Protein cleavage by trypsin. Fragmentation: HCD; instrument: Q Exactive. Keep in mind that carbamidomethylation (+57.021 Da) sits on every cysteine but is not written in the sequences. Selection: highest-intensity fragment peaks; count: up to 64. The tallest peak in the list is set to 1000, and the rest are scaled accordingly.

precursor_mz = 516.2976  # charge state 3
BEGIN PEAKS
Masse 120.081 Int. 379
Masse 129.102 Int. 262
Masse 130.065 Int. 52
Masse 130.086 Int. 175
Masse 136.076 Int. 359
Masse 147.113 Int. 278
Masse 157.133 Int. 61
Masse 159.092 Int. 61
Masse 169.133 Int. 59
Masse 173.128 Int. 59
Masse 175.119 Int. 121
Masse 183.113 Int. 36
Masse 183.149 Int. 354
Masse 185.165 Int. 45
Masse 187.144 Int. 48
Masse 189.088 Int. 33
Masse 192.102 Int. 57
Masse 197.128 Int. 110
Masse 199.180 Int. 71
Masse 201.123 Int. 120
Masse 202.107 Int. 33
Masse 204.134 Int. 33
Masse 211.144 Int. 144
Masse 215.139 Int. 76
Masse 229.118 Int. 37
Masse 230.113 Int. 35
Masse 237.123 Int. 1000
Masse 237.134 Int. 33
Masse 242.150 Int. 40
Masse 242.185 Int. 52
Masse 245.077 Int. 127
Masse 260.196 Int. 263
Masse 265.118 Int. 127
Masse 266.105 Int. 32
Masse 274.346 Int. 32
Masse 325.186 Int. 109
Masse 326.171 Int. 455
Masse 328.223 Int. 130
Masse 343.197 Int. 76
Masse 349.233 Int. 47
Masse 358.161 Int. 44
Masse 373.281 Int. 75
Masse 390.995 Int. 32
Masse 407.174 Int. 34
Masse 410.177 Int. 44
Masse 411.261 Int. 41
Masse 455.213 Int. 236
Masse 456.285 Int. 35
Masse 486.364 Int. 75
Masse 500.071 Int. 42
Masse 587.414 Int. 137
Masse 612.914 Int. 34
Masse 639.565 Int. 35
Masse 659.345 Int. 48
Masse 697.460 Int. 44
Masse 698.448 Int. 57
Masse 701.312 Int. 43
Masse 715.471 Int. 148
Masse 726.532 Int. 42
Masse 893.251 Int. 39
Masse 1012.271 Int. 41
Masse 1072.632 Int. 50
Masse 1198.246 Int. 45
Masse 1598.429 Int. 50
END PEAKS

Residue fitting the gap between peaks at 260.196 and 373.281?
Here the gap is 113.085, a match for leucine or isoleucine (L/I) with its residue mass of 113.084.

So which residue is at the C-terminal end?
K = lysine.

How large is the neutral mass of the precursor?
1545.871 Da, calculated as (m/z − 1.00728) × 3.

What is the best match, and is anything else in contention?
TYPLDEIQTLILK (0.99)

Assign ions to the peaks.
147.11 y1, 260.20 y2, 373.28 y3, 187.14 y3^2+, 486.36 y4, 587.41 y5, 715.47 y6, 1072.63 y9, 265.12 b2, 129.10 y1-18, 130.09 y1-17, 242.19 y2-18, 697.46 y6-18, 698.45 y6-17, 349.23 y6-18^2+, 701.31 b6-18, 237.12 a2, 183.15 internal-PL-28, 197.13 internal-TL-18, 201.12 internal-LD-28, 211.14 internal-PL, 215.14 internal-TL, 229.12 internal-LD, 230.11 internal-QT, 242.15 internal-IQ, 245.08 internal-DE, 325.19 internal-IQT-18, 326.17 internal-PLD, 328.22 internal-TLI, 343.20 internal-IQT, 358.16 internal-LDE, 455.21 internal-PLDE, 456.29 internal-IQTL, 136.08 Imm-Y

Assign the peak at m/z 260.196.
m/z 260.196 represents y2, namely the last 2 residues (LK), charge 1+.

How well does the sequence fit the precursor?
m/z calculated: 516.2957. Resulting error: +3.6 ppm.

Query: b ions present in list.
b2.

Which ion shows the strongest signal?
The m/z 237.123 peak is a2, meaning the first 2 residues (TY), charge 1+, minus CO.